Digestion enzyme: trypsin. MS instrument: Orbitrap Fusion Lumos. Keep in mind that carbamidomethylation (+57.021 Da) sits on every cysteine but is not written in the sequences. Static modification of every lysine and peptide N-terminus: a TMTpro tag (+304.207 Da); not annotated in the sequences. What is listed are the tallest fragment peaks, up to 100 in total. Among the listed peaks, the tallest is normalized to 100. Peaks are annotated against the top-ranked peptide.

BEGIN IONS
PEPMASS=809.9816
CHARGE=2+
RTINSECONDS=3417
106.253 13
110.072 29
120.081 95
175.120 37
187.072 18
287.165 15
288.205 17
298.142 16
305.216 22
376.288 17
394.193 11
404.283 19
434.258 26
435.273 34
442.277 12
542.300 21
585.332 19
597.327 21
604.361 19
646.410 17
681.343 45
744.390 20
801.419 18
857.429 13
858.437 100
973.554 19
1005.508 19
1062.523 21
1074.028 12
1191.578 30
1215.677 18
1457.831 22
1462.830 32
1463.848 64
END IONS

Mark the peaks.
175.120 -> y1 +R; 288.205 -> y2 +L; 585.332 -> y5 +PAE; 973.554 -> y8 +LFQ; 1215.677 -> y10 +LE; 404.283 -> b1 +V; 646.410 -> b3 +LE; 376.288 -> a1; 298.142 -> int PAE; 120.081 -> imm. F; 305.216 -> whole tag

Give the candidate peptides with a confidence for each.
VLELFQPAELR [very high, 99%]

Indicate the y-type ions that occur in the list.
y1, y2, y5, y8 and y10.

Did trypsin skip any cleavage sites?
No missed sites.